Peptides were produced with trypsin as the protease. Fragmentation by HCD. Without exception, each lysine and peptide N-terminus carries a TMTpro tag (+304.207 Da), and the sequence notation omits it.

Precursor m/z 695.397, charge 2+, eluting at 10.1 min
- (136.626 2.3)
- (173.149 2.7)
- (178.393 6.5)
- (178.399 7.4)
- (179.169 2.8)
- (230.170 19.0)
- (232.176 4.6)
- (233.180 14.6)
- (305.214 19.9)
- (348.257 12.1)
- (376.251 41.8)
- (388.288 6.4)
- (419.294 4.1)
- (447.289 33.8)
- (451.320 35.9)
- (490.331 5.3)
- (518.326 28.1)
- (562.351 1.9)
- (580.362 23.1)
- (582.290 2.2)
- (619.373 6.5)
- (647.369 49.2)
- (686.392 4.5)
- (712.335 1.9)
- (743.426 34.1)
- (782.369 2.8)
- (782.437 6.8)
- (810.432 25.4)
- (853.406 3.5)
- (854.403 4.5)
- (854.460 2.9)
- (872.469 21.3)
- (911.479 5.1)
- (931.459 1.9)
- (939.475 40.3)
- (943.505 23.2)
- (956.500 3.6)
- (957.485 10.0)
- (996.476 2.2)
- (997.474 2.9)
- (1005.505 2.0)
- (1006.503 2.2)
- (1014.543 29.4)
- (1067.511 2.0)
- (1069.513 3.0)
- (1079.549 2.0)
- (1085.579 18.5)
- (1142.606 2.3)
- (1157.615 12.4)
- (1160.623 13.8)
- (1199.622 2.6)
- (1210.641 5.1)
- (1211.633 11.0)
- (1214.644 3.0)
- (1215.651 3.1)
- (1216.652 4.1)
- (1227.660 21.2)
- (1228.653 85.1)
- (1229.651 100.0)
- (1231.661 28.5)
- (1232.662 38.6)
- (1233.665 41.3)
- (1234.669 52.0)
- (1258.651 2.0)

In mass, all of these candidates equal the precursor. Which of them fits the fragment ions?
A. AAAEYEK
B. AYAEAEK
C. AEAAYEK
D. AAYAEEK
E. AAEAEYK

Choose A, AAAEYEK.

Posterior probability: 99%
Explained peaks: 305.214 (intact tag); 348.257 (a1); 376.251 (b1); 419.294 (a2); 447.289 (b2); 451.320 (y1); 490.331 (a3); 518.326 (b3); 562.351 (y2-H2O); 580.362 (y2); 619.373 (a4); 647.369 (b4); 686.392 (p-H2O^2); 743.426 (y3); 782.437 (a5); 810.432 (b5); 854.460 (y4-H2O); 872.469 (y4); 911.479 (a6); 939.475 (b6); 943.505 (y5); 1014.543 (y6)